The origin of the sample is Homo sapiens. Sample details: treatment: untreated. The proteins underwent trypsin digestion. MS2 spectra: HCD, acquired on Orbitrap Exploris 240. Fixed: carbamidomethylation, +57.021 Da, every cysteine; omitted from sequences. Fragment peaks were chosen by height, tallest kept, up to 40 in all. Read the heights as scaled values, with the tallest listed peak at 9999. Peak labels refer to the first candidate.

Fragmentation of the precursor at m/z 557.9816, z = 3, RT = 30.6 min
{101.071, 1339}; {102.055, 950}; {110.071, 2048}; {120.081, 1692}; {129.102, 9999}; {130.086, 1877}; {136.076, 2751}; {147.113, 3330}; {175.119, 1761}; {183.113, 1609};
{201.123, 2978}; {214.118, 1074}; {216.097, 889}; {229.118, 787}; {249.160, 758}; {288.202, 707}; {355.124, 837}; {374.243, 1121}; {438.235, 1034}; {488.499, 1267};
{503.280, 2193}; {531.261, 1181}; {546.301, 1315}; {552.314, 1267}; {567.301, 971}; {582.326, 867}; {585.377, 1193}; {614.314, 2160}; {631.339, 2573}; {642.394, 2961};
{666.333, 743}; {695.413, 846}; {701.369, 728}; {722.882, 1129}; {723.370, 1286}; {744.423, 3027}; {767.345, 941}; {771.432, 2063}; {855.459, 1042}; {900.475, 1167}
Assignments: 147.113 y1 +K, 374.243 y3 +NL, 503.280 y4 +E, 631.339 y5 +Q, 744.423 y6 +L, 229.118 b2 +EV, 129.102 y1-H2O, 130.086 y1-NH3, 614.314 y5-NH3, 855.459 y7-NH3, 582.326 b5-H2O, 695.413 b6-H2O, 102.055 a1, 201.123 a2, 101.071 Imm-Q
Proposed peptide: EVKKDLSQLQENLK
P(correct): 90%
Modifications: none | Molecular formula: C72H126N20O25 | Error: +1.6 ppm | Explained intensity: 51% | Cleavages seen: 6 of 13 | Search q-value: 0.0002 | From protein: Cell division cycle and apoptosis regulator protein 1 (CCAR1, Q8IX12) | Measured neutral mass: 1670.923 Da | Order not shown by the fragments: E1-V2, K3-Q8, N12-L13